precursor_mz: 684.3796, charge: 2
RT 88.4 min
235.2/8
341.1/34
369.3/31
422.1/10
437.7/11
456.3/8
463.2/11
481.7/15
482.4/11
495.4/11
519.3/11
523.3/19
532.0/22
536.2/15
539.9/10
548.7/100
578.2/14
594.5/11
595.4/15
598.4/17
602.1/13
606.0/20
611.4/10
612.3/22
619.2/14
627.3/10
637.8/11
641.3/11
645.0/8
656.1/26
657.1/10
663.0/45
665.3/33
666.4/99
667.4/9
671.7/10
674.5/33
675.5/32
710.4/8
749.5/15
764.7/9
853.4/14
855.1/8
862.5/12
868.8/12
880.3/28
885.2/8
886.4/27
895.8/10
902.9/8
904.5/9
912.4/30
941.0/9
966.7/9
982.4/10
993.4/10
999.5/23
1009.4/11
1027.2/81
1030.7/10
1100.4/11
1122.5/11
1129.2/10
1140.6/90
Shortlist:
  NLLDSMVLITDK(+6) 99%
Mods: a heavy SILAC label on K12
Elemental formula: C53[13C]6H104N14O20S
Backbone bonds with an ion: 9 of 11
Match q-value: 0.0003
Precursor neutral mass: 1366.745 Da
Stretches of unproven order: S5-M6, D11-K12
What each peak is: 341.1 is b3; 369.3 is y3; 456.3 is b4; 482.4 is y4; 595.4 is y5; 627.3 is y11 2+; 674.5 is b6; 886.4 is b8; 912.4 is y8; 982.4 is b9-NH3; 999.5 is b9; 1009.4 is y9-H2O; 1027.2 is y9; 1100.4 is b10; 1140.6 is y10

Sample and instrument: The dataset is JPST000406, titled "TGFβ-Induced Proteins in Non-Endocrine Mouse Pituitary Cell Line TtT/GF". Organism of origin: Mus musculus. TtT/GF cells SILAC-labelled (light Arg/Lys vs 13C6 Arg/Lys); vehicle (light) mixed with TGFβ or SB431542 (heavy) samples; proteins fractionated into about 24 fractions; LC-MS/MS on LTQ Orbitrap. Sample details: strain: TtT/GF; material: cultured cells; silac mix: vehicle (light) and TGFβ (heavy); fraction: fraction 2. enzyme=trypsin. Which instrument? LTQ Orbitrap. Fragment m/z values are accurate only to about 0.5.